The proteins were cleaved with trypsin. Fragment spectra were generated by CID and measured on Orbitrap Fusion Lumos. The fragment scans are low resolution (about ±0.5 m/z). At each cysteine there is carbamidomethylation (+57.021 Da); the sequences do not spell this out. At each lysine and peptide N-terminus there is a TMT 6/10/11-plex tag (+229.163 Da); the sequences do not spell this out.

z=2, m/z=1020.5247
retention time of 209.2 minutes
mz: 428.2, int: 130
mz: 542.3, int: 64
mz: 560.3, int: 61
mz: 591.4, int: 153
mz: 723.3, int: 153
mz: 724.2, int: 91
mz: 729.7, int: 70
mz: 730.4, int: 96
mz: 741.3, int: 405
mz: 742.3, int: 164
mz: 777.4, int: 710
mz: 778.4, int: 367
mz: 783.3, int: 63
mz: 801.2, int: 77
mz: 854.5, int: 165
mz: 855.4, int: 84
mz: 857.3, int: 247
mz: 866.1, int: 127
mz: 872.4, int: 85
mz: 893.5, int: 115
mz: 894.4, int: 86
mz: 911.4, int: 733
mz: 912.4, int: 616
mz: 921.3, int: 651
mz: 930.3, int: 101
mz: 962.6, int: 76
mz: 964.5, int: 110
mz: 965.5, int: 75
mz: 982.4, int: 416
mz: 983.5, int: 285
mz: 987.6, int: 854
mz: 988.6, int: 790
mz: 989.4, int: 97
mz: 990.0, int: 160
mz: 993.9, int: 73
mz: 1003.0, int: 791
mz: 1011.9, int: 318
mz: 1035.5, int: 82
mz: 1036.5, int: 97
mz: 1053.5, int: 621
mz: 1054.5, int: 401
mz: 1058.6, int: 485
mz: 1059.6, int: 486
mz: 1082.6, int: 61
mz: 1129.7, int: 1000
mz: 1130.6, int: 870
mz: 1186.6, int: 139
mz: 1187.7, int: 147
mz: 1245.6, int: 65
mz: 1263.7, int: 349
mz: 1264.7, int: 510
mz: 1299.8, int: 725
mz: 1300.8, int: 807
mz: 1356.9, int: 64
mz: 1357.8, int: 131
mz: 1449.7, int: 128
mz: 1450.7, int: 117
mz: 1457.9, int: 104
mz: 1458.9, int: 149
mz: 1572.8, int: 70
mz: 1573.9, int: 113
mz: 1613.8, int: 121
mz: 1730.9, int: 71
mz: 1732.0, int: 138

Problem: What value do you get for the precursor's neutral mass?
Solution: That works out to 2039.035 Da: (m/z − 1.00728) × 2.

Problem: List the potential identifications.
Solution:
  VVYGEPIAAGLGTDGTQY, probability 99%

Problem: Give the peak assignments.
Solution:
428.2 → b2
591.4 → b3
723.3 → y7-H2O
724.2 → y7-H2O M+1
741.3 → y7
742.3 → y7 M+1
777.4 → b5
778.4 → b5 M+1
854.5 → y8
855.4 → y8 M+1
893.5 → y9-H2O
911.4 → y9
964.5 → y10-H2O
982.4 → y10
983.5 → y10 M+1
987.6 → b7
1011.9 → prec-H2O^2
1035.5 → y11-H2O
1036.5 → y11-NH3
1053.5 → y11
1054.5 → y11 M+1
1058.6 → b8
1129.7 → b9
1130.6 → b9 M+1
1186.6 → b10
1245.6 → y13-H2O
1263.7 → y13
1299.8 → b11
1356.9 → b12
1449.7 → y15
1450.7 → y15 M+1
1457.9 → b13
1572.8 → b14
1730.9 → b16

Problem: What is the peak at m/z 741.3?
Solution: The ion at m/z 741.3 is y7, corresponding to the last 7 residues (GTDGTQY), charge 1+.

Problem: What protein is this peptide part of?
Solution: Dihydropyrimidinase (Dpys, Q63150), residues 267 to 284.